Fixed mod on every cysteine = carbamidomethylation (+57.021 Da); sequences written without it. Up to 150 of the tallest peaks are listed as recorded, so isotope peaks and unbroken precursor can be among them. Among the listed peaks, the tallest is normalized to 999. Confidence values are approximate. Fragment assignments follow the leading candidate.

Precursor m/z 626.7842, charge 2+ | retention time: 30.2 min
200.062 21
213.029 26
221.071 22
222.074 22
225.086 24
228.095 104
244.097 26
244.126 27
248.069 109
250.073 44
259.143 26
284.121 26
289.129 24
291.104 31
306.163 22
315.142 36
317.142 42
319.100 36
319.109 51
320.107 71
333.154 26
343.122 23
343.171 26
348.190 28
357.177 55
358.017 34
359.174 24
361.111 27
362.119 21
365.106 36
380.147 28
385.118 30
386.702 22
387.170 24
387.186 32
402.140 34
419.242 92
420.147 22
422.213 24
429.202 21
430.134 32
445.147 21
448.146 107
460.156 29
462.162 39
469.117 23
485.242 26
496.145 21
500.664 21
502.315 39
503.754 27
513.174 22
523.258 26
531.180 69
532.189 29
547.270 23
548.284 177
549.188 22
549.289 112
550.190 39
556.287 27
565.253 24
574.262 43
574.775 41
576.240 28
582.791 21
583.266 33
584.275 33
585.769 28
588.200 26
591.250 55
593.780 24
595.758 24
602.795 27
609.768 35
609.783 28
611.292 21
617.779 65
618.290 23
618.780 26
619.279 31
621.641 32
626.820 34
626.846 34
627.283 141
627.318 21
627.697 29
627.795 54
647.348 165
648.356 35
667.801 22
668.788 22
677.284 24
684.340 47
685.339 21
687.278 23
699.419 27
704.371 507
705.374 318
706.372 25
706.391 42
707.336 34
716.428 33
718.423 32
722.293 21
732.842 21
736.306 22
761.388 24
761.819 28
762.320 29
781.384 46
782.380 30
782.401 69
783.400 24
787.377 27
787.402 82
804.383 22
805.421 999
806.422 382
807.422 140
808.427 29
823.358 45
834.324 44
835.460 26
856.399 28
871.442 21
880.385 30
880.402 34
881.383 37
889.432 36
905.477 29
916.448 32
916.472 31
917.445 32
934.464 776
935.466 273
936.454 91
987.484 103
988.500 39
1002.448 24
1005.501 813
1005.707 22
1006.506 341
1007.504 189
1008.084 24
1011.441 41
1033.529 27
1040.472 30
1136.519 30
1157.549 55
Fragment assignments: y2 +MR (306.163), y3 +L (419.242), y4 +E (548.284), y5 +V (647.348), y6 +G (704.371), y7 +T (805.421), y8 +E (934.464), y9 +A (1005.501), y10++ +C (583.266), b2 +SC (248.069), b3 +A (319.109), b4 +E (448.146), b5 +T (549.188), b8 +GVE (834.324), y2-NH3 (289.129), y7-H2O (787.402), y8-H2O (916.448), y9-H2O (987.484), y10-H2O++ (574.262), b4-H2O (430.134), b5-H2O (531.180), b6-H2O (588.200), b7-H2O (687.278), prec-H2O++ (617.779), internal-ETGV (387.186), internal-CAET (462.162), y4 isotope (549.289), y5 isotope (648.356), y6 isotope (705.374), y6 2nd isotope (706.372), y7 isotope (806.422), y7 2nd isotope (807.422), y7 3rd isotope (808.427), y8-H2O isotope (917.445), y8 isotope (935.466), y9 isotope (1006.506), y9 2nd isotope (1007.504)
Candidate: SCAETGVELMR
Probability correct: 99%
Other contenders: -
Mods: only the fixed ones
Molecular formula: C49H85N15O19S2
Monoisotopic mass: 1251.5588 Da
Intensity explained: 64%
Bond coverage: 9 of 10
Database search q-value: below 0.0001

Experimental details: Organism(s): Homo sapiens. Sample details: material: esophagogastric junction tissue. Enzymatic digestion was performed using trypsin. MS instrument: autoflex.